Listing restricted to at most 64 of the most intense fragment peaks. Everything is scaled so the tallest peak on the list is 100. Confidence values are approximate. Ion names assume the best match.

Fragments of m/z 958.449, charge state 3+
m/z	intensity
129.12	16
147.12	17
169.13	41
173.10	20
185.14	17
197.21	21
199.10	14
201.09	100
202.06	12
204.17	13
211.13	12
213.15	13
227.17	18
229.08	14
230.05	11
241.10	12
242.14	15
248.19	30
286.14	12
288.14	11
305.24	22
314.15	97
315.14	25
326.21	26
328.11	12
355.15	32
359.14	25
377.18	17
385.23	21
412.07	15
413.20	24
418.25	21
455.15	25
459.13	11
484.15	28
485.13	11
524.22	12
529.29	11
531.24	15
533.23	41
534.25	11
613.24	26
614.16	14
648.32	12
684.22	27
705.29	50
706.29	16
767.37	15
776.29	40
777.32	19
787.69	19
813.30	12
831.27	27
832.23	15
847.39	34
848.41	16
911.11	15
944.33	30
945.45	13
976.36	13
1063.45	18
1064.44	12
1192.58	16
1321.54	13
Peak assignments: 201.09 is b2, 314.15 is b3, 705.29 is y7, 533.23 is y5, 776.29 is y8, 847.39 is y9, 248.19 is y2, 359.14 is y3-H2O, 413.20 is b4, 385.23 is a4, 173.10 is a2, 777.32 is y8 iso1, 1063.45 is y11, 147.12 is y1, 377.18 is y3, 848.41 is y9 iso1, 1192.58 is y12, 706.29 is y7 iso1, 129.12 is y1-H2O, 767.37 is b7, 1321.54 is y13, 976.36 is y10, 648.32 is y6, 286.14 is a3, 1064.44 is y11 iso1, 534.25 is y5 iso1
Interpretation: AELVPEQEEAM[Oxidation]LPVEESEAAGDGVETK (confidence 0.99)
Elemental formula: C120H193N29O50S
Order not shown by the fragments: A1-E2, P5-Q7, E8-V14, G23-V24

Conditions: Derived from Mus musculus. Experimental condition: material: endothelial cells. Data were collected on Orbitrap Fusion Lumos. MS2 resolution: low (0.5 m/z tolerance).